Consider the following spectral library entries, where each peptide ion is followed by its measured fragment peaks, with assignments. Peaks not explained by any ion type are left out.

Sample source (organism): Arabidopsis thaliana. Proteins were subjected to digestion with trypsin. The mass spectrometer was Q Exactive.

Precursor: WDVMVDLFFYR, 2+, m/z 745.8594
159.092,46 <imm W>
175.119,14 <y1>
201.124,8 <internal DL-CO>
203.122,6 <internal VM-CO>
215.103,8 <internal DV>
229.118,6 <internal DL>
231.116,9 <internal VM>
274.119,7 <a2>
302.113,84 <b2>
338.181,9 <y2>
346.142,14 <internal DVM>
401.183,40 <b3>
485.249,11 <y3>
632.319,22 <y4>
737.346,72 <parent-NH3(2+)>
860.429,90 <y6>
959.497,87 <y7>
1090.537,100 <y8>
1189.608,58 <y9>
1304.636,42 <y10>
Confidence: very strong, 99%

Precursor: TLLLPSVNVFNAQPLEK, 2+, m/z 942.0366
147.112,2 <y1>
167.081,1 <internal PS-H2O>
185.090,3 <internal PS>
187.144,22 <a2>
199.181,3 <internal LL-CO>
215.139,40 <b2>
227.175,3 <internal LL>
258.144,2 <y2-H2O>
266.149,3 <internal PSV-H2O>
276.154,2 <y2>
284.160,2 <internal PSV>
310.211,3 <b3-H2O>
328.223,49 <b3>
340.186,2 <internal PLE>
398.206,3 <internal PSVN>
413.312,3 <a4>
441.304,4 <b4>
486.294,18 <y4>
497.273,5 <internal PSVNV>
597.326,2 <y5-NH3>
614.348,2 <y5>
644.343,1 <internal PSVNVF>
685.387,4 <y6>
721.885,27 <y13(2+)>
778.427,8 <y14(2+)>
799.429,6 <y7>
946.497,17 <y8>
1045.563,6 <y9>
1142.574,2 <y10-NH3>
1159.610,16 <y10>
1345.704,8 <y12>
1442.761,100 <y13>
1555.845,7 <y14>
Confidence: very strong, 99%

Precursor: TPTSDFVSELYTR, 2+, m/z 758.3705
171.112,34 <a2>
175.119,11 <y1>
181.097,3 <b2-H2O>
189.087,3 <internal TS>
199.107,32 <b2>
259.140,4 <y2-NH3>
276.166,7 <y2>
300.156,8 <b3>
304.115,6 <internal TSD>
369.178,5 <b4-H2O>
387.186,8 <b4>
401.165,15 <internal PTSD>
439.228,13 <y3>
451.181,4 <internal TSDF>
484.205,11 <b5-H2O>
502.216,17 <b5>
548.236,6 <internal PTSDF>
552.312,17 <y4>
556.270,5 <y9-H2O(2+)>
621.289,4 <a6>
631.269,6 <b6-H2O>
649.284,12 <b6>
681.355,17 <y5>
698.838,5 <y12-H2O(2+)>
707.844,72 <y12(2+)>
730.341,9 <b7-H2O>
748.349,14 <b7>
749.365,38 <parent-H2O(2+)>
768.386,100 <y6>
867.456,63 <y7>
1014.524,66 <y8>
1129.550,53 <y9>
1198.581,5 <y10-H2O>
1216.581,97 <y10>
1317.628,82 <y11>
1414.691,6 <y12>
Confidence: very strong, 99%

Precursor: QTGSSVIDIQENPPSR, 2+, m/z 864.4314
175.118,4 <y1>
185.092,6 <internal PS>
202.117,4 <a2>
213.085,3 <b2-NH3>
213.159,4 <internal VI>
230.113,8 <b2>
269.124,2 <b3-H2O>
356.158,2 <b4-H2O>
357.138,8 <b4-NH3>
359.202,8 <y3>
374.165,3 <b4>
439.228,4 <y4-NH3>
443.186,5 <b5-H2O>
444.169,3 <b5-NH3>
456.255,60 <y4>
461.200,3 <b5>
542.251,13 <b6-H2O>
543.237,8 <b6-NH3>
560.266,5 <b6>
570.299,18 <y5>
655.339,4 <b7-H2O>
656.323,7 <b7-NH3>
673.356,2 <b7>
699.339,14 <y6>
770.361,6 <b8-H2O>
771.346,3 <b8-NH3>
827.397,34 <y7>
855.423,100 <parent-H2O(2+)>
901.461,3 <b9>
940.480,26 <y8>
1055.507,66 <y9>
1168.591,72 <y10>
1254.595,4 <b12-H2O>
1267.658,21 <y11>
1354.690,15 <y12>
1441.729,8 <y13>
1498.747,28 <y14>
Confidence: very strong, 99%

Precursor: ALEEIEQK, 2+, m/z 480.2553
147.113,11 <y1>
157.133,72 <a2>
185.126,26 <b2>
215.139,24 <internal LE-CO>
241.081,5 <internal EE-H2O>
243.133,13 <internal LE>
257.159,9 <y2-H2O>
258.144,22 <y2-NH3>
259.092,13 <internal EE>
275.170,16 <y2>
296.159,4 <b3-H2O>
314.170,4 <b3>
353.181,4 <internal IEQ-H2O>
354.167,9 <internal LEE-H2O>
371.192,7 <internal IEQ>
372.176,8 <internal LEE>
386.202,19 <y3-H2O>
404.212,16 <y3>
444.735,3 <y7(2+)>
501.220,3 <internal EEIE>
517.299,28 <y4>
628.331,14 <y5-H2O>
646.342,37 <y5>
757.370,15 <y6-H2O>
775.382,100 <y6>
888.459,5 <y7>
Confidence: very strong, 99%